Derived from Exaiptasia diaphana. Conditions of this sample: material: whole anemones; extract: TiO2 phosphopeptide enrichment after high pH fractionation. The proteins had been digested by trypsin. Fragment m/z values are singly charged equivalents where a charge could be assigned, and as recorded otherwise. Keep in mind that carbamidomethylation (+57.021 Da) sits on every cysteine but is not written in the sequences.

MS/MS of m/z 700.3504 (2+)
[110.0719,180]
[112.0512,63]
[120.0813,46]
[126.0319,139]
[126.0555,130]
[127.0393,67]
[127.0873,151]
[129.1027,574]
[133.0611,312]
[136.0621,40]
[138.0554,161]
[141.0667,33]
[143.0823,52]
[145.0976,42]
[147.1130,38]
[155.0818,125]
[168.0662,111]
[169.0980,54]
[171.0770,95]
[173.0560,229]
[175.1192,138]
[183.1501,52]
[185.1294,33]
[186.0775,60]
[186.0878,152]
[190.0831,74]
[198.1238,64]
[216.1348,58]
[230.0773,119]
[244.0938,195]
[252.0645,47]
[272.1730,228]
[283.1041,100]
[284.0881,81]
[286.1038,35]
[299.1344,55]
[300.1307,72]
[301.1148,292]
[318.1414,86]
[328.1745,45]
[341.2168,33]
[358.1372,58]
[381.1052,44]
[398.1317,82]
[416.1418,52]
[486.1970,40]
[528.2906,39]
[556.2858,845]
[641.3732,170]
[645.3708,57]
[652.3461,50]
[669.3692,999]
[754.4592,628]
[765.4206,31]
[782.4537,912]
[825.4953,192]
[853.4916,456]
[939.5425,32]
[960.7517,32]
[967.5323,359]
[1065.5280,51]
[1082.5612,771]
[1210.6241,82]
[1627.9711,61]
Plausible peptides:
1) NGRVEIIANDQGN, 99%
PTMs: none; Monoisotopic mass: 1398.6852 Da; Precursor error: +0.8 ppm; Share of listed intensity explained: 69%; Backbone bonds with an ion: 9 of 12; Protein: Uncharacterized protein (A0A913YB00); Protein positions: 58-70; Taxon: Exaiptasia diaphana; Observed mass: 1398.686 Da; Order taken from the database: N1-R3, V4-E5
Fragment annotation: {"133.0611": "y1", "190.0831": "y2", "318.1414": "y3", "328.1745": "b3", "556.2858": "b5", "669.3692": "b6", "782.4537": "b7", "853.4916": "b8", "967.5323": "b9", "1082.5612": "b10", "1210.6241": "b11", "173.0560": "y2-NH3", "300.1307": "y3-H2O", "301.1148": "y3-NH3", "416.1418": "y4-NH3", "652.3461": "b6-NH3", "765.4206": "b7-NH3", "1065.5280": "b10-NH3", "528.2906": "a5", "641.3732": "a6", "754.4592": "a7", "825.4953": "a8", "939.5425": "a9", "185.1294": "IA internal", "186.0878": "AN internal", "230.0773": "ND internal", "244.0938": "DQ internal", "358.1372": "NDQ internal"}